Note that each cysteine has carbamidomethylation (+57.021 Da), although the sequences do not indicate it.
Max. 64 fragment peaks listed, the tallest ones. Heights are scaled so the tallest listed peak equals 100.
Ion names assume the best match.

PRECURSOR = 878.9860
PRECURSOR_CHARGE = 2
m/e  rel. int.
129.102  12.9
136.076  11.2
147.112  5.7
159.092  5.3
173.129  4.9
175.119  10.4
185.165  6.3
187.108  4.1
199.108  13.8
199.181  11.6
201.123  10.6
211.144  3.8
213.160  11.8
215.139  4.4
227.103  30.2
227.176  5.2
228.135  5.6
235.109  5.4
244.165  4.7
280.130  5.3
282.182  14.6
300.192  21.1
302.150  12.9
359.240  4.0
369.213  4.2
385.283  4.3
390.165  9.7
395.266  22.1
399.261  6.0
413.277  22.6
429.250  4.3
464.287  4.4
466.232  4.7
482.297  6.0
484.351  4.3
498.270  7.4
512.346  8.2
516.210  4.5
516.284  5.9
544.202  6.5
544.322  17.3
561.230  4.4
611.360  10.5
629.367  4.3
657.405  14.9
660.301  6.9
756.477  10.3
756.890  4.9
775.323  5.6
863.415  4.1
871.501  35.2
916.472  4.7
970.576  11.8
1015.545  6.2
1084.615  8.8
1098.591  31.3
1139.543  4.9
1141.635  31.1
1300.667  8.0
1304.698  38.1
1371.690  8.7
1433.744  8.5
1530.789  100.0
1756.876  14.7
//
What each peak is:
1530.789: y(14)
1304.698: y(12)
871.501: y(8)
1141.635: y(11)
227.103: internal PE
544.322: y(5)
657.405: y(6)
199.108: internal PE-CO
970.576: y(9)
213.160: internal VL
199.181: a(2)
136.076: immonium Y
175.119: y(1)
756.477: y(7)
390.165: internal PEY
1084.615: y(10)
1433.744: y(13)
660.301: internal PEYGNV
185.165: internal VL-CO
227.176: b(2)
756.890: y(14)-H2O++
561.230: internal PEYGN
359.240: y(3)
211.144: internal LP
Candidate: ILPEYGNVDVLGQALR, probability 0.99
Molecular formula: C79H129N21O24 | Calculated mass: 1755.9519 Da | Bond coverage: 12 of 15 | Neutral mass: 1755.957 Da | Stretches of unproven order: G12-Q13, A14-L15

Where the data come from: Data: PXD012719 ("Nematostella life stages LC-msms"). The sample originates from Nematostella vectensis. Proteolytic enzyme: trypsin. The experiment used Q Exactive as its mass spectrometer. Fragments with a clear isotope pattern were recalculated as singly charged ions.